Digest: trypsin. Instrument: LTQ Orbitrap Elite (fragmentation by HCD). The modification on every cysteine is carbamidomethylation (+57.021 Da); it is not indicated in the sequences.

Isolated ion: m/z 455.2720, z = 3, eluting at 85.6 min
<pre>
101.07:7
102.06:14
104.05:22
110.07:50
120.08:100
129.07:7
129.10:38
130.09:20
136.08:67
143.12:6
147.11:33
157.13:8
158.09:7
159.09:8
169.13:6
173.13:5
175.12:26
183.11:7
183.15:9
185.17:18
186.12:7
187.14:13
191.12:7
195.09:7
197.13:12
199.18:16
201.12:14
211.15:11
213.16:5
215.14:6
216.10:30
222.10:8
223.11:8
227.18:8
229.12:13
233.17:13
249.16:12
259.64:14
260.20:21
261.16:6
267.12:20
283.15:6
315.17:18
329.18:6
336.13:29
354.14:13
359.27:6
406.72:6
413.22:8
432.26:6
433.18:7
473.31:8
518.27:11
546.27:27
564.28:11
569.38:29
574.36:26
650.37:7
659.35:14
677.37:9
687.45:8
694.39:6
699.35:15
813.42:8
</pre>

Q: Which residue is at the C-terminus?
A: K (lysine).

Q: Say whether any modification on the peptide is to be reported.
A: No, none.

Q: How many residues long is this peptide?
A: Number of residues: 12.

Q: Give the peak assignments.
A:
110.07	immonium H
129.10	y1-H2O
147.11	y1
336.13	b3-H2O
546.27	b5-H2O
574.36	y5
260.20	y2
130.09	y1-NH3
315.17	int. TNV
659.35	b6-H2O
102.06	a1
354.14	b3
564.28	b5
677.37	b6
687.45	y6
473.31	y4
433.18	b4-H2O
359.27	y3
329.18	int. ITN

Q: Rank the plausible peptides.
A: ESHPLLITNVLK, probability 99%

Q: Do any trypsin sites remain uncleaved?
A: Missed cleavages: none.

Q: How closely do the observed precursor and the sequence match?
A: m/z calculated: 455.2696. Resulting error: +5.2 ppm.

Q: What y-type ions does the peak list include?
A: y1, y2, y3, y4, y5 and y6.